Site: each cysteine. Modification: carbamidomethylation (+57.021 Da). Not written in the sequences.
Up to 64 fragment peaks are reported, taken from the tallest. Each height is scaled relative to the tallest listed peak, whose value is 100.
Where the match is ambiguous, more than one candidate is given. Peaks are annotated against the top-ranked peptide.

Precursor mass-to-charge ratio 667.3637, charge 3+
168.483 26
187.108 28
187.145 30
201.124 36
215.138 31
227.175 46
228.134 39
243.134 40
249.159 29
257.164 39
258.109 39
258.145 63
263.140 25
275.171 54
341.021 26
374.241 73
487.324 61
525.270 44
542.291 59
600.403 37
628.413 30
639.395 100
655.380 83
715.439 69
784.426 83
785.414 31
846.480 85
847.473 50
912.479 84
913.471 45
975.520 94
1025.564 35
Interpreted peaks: 275.171 (y2+), 374.241 (y3+), 487.324 (y4+), 600.403 (y5+), 715.439 (y6+), 846.480 (y7+), 975.520 (y8+), 542.291 (b5+), 655.380 (b6+), 784.426 (b7+), 912.479 (b8+), 1025.564 (b9+), 258.145 (y2-NH3+), 525.270 (b5-NH3+), 263.140 (b5-NH3++), 215.138 (int(IE-CO)), 227.175 (int(LL)), 228.134 (int(NI)), 243.134 (int(IE)), 258.109 (int(EQ))
Top hit: KIDANIEQLEMDLLVQK
Confidence: 99%
Calculated monoisotopic mass: 1999.0660 Da
Error: +1.6 ppm
Share of listed intensity explained: 71%
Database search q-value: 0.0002
Observed mass: 1999.069 Da
Residues the ladder does not order: K1-N5, Q16-K17

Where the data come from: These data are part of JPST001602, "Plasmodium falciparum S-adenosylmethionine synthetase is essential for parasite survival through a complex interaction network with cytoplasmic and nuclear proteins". Experimental condition: organism: Plasmodium falciparum; strain: NF54; extract: streptavidin pull-down of biotinylated proteins; method: nanoLC-MS/MS Orbitrap Exploris 480 DDA positive mode. Protein digestion was performed with trypsin. Precursors were fragmented using HCD.